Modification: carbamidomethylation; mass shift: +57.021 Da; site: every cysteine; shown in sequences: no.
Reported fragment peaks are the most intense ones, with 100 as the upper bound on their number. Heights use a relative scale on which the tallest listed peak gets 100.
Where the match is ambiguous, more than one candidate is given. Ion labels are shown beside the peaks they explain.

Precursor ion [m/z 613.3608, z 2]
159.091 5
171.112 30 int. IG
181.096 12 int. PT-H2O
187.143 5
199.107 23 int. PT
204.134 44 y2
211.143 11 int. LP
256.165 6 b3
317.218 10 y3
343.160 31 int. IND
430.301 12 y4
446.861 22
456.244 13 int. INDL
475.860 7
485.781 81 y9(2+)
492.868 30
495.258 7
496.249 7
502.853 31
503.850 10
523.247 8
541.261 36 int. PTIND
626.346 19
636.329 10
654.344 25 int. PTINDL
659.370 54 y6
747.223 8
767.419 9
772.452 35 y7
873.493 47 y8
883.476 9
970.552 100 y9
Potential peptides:
- AALPTINDLIGK, probability 0.99
Modifications: none | Bonds covered: 7 of 11 | Neutral mass: 1224.707 Da

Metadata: The proteins underwent trypsin digestion. Instrument: Q Exactive.